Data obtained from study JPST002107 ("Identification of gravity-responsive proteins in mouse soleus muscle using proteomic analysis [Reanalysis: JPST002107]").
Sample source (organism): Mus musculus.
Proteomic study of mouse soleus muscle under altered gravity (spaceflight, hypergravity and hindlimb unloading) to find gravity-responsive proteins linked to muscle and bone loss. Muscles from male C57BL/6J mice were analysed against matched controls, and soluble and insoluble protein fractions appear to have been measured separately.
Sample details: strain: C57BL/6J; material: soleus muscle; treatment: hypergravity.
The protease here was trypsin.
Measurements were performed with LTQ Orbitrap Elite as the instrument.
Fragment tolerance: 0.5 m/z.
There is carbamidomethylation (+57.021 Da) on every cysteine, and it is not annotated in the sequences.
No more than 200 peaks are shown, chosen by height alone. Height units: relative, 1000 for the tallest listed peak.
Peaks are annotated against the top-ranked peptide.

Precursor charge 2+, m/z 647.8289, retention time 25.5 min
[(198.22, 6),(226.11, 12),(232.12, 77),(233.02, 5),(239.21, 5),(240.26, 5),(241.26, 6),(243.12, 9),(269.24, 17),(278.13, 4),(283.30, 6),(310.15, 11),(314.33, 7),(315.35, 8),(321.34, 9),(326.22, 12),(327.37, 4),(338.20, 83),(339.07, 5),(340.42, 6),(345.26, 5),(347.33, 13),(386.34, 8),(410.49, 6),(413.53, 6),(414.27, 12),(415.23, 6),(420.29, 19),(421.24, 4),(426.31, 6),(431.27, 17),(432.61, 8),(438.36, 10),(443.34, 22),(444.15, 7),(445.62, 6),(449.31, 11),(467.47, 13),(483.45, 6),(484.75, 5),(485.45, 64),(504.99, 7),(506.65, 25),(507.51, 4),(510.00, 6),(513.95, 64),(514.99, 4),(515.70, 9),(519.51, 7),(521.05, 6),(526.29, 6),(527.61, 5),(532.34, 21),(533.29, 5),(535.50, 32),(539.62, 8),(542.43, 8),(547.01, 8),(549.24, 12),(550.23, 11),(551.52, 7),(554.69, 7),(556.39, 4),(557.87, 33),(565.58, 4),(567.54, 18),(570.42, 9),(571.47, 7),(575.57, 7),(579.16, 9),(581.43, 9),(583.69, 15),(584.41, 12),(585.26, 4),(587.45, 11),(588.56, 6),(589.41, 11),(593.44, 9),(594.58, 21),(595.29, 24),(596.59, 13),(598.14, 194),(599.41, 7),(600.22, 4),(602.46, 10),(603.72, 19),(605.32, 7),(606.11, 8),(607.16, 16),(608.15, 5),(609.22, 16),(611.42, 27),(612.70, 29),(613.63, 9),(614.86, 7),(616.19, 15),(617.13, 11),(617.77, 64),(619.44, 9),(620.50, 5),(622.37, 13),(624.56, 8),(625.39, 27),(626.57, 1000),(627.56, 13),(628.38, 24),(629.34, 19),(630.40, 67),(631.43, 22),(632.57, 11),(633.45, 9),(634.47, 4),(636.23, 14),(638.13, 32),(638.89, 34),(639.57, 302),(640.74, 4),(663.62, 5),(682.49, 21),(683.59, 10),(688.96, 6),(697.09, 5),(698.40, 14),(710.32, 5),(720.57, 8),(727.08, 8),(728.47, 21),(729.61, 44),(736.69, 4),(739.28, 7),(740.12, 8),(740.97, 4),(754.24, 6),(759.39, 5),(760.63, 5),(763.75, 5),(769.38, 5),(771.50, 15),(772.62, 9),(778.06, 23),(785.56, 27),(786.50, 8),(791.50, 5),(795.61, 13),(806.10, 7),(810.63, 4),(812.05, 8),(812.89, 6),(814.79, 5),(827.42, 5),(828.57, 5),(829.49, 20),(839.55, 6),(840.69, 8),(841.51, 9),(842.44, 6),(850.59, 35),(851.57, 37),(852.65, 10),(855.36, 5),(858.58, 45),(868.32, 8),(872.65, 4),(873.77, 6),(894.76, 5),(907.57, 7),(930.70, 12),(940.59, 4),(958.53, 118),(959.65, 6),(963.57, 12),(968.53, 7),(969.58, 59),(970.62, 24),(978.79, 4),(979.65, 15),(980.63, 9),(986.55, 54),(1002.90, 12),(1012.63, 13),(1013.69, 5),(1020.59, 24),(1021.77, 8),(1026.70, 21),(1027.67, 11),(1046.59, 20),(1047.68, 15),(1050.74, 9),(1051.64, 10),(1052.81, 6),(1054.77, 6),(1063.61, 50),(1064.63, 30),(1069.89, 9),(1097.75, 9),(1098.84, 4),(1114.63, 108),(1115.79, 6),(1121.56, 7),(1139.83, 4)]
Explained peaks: y2 at 232.12 | y10 2+ at 485.45 | y11 2+ at 513.95 | y5 at 532.34 | y5 isotope at 533.29 | y13 2+ at 598.14 | p-H2O 2+ at 638.89 | y7 at 728.47 | y8 at 785.56 | y8 isotope at 786.50 | y10 at 969.58 | y10 isotope at 970.62 | y11 at 1026.70 | y11 isotope at 1027.67 | b12 at 1063.61 | b12 isotope at 1064.63
Potential peptides:
1) [Carbamyl]-GPAGPSGPVGKDGR: fairly high, 85%
Modifications: carbamylation on the N-terminus
Elemental formula: C53H87N19O19
Precursor mass error: +0.5 ppm
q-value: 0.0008
Protein: Collagen alpha-2(I) chain (Col1a2, Q01149)
Organism: Mus musculus
Neutral mass: 1293.643 Da
Residues the ladder does not order: P2-A3, P5-S6, P8-V9, G10-D12, G13-R14